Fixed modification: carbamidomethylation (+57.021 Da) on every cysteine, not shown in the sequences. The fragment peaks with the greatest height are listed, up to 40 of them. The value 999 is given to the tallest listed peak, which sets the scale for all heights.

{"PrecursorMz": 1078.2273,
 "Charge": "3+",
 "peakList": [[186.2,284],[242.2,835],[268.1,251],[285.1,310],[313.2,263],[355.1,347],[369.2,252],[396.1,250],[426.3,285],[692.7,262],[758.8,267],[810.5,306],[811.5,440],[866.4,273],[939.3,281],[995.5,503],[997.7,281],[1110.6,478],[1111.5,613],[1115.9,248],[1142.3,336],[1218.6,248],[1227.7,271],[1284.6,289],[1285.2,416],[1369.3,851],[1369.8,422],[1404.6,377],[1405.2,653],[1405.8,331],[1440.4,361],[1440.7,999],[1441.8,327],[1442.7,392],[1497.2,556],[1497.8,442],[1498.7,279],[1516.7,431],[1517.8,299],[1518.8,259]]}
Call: IQLAAGIDGIQYVQFDYVKN(deam)GQPEQAPLR [0.30]; alternatively IQLAAGIDGIQYVQFDYVKNGQPEQ(deam)APLR [0.20]; alternatively IQLAAGIDGIQYVQFDYVKNGQ(deam)PEQAPLR [0.05]
Observed mass: 3231.660 Da
Ions assigned, taking the likeliest candidate: y7 (810.5); y10 +N(deam)GQ (1110.6); y25(2+) (1404.6); b2 +IQ (242.2); b3 +L (355.1); b4 +A (426.3); b17-18(2+) (939.3); y9 or y17(2+) (995.5); b18(2+) or y27(3+) (997.7)

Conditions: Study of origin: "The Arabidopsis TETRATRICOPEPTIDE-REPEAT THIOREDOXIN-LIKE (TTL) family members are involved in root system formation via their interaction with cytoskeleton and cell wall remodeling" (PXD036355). Sample from Arabidopsis thaliana. Digested with trypsin. What were the spectra measured on? Orbitrap Fusion. Fragment m/z values are accurate only to about 0.5.